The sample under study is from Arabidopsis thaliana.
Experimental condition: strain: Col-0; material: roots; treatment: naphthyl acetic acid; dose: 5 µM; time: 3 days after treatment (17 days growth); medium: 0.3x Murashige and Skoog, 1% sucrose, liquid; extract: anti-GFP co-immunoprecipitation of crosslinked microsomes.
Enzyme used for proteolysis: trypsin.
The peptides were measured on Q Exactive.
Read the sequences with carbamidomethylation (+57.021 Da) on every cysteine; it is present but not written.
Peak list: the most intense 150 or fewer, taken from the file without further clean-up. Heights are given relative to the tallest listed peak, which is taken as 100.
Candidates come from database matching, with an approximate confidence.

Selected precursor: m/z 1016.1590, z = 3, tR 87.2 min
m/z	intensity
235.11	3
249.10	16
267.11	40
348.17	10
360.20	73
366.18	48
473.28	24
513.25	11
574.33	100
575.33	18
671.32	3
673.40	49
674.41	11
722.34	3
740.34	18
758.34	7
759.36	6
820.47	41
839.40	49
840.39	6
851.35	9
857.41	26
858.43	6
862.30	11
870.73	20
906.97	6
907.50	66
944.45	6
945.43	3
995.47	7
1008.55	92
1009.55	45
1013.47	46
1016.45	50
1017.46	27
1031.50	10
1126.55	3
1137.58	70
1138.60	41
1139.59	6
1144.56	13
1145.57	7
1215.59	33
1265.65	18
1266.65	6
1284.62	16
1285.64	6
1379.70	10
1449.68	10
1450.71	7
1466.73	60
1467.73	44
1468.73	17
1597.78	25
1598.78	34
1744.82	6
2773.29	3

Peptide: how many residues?
The peptide is 28 residues long.

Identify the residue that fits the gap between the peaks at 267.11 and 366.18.
The separation is 99.07, consistent with valine (V) at residue mass 99.07.

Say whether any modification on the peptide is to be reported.
None to report.

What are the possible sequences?
  EHVFTGSVSSLASFMSNQETSFVTLGQR, probability 0.99

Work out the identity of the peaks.
574.33 y5; 1008.55 y9; 360.20 y3; 1137.58 y10; 907.50 y8; 1466.73 y13; 673.40 y6; 839.40 b8-H2O; 366.18 b3; 1013.47 b10-H2O; 1009.55 y9 isotope; 1467.73 y13 isotope; 820.47 y7; 267.11 b2; 1598.78 y14 isotope; 1215.59 b12; 857.41 b8; 1597.78 y14; 473.28 y4; 740.34 b7-H2O; 1265.65 y11; 575.33 y5 isotope; 1468.73 y13 2nd isotope; 1284.62 b13-H2O; 249.10 b2-H2O; 1144.56 b11; 674.41 y6 isotope; 513.25 b4; 348.17 b3-H2O; 1379.70 y12; 1449.68 b14; 758.34 b7; 1145.57 b11 isotope; 1450.71 y27-NH3^2+; 944.45 b9; 1266.65 y11 isotope; 1744.82 y15; 1126.55 b11-H2O; 671.32 b6; 235.11 SF internal

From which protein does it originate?
Callose synthase 9 (CALS9, Q9SFU6), residues 1322 to 1349; number of other genes with the same peptide: 2.

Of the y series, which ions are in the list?
y3, y4, y5, y6, y7, y8, y9, y10, y11, y12, y13, y14 and y15.